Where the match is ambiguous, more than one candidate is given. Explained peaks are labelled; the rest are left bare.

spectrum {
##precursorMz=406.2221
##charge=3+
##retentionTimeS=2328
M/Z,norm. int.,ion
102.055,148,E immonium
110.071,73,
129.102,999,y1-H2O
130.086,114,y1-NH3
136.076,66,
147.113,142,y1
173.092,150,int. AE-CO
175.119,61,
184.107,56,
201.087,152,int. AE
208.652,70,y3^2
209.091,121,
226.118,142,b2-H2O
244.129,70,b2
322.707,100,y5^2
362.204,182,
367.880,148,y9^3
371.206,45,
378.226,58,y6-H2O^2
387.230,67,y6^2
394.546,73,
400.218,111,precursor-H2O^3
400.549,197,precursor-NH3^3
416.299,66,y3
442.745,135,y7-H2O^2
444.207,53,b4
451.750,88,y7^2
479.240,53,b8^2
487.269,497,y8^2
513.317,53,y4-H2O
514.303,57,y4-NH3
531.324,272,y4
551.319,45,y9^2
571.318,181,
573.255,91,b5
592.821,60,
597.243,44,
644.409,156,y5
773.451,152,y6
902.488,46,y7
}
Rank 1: DKAEELDRLK, 99%
Modifications: none; Molecular formula: C51H89N15O19; Calculated mass: 1215.6459 Da; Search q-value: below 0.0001; Observed mass: 1215.644 Da; Order taken from the database: none

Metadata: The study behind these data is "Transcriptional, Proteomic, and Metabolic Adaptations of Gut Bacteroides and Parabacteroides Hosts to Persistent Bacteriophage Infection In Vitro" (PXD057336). Pellets and lyophilized supernatants were lysed in SDS/TEAB, reduced with DTT, alkylated with IAA and trypsin-digested on S-Trap columns. 1D nanoLC-MS/MS ran on a 75 cm C18 column with a 140 min gradient on an Orbitrap Exploris 480, top-15 DDA. Cleaved with trypsin. Acquired on Orbitrap Exploris 480 with HCD.